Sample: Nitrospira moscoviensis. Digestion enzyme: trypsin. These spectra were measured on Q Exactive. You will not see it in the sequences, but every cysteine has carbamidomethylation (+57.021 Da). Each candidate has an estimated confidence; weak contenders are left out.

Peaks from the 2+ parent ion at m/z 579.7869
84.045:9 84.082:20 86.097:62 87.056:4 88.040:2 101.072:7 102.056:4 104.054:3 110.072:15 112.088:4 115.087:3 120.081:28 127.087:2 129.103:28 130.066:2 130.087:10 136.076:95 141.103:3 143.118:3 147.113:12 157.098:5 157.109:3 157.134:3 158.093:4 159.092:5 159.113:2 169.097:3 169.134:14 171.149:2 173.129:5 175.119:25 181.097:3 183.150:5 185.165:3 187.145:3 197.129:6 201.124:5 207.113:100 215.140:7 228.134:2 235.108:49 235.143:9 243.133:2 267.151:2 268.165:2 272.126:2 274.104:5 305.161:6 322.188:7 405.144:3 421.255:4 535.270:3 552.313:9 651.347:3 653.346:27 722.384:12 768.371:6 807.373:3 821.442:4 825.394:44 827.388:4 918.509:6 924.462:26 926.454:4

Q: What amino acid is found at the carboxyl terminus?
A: Arginine (R)

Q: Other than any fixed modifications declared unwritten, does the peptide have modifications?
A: No modification to report.

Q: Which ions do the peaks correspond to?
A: 207.113 -> a2 | 136.076 -> immonium Y | 235.108 -> b2 | 825.394 -> y7 | 129.103 -> int(VG-CO) | 120.081 -> immonium F | 653.346 -> y5 | 924.462 -> y8 | 175.119 -> y1 | 322.188 -> y2 | 768.371 -> y6 | 305.161 -> y2-NH3 | 274.104 -> int(GDT) | 157.098 -> int(VG) | 421.255 -> y3 | 158.093 -> y1-NH3 | 112.088 -> immonium R-NH3 | 535.270 -> y4-NH3 | 405.144 -> int(GDTM) | 104.054 -> immonium M | 157.109 -> y1-H2O | 88.040 -> immonium D | 272.126 -> int(VGD)

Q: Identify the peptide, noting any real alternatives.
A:
* AYVGDTMVFR	99%

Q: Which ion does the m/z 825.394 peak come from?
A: Assignment for m/z 825.394: y7, i.e. the last 7 residues (GDTMVFR), charge 1+.

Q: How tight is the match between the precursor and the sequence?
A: Calc. m/z 579.7842, error +4.6 ppm.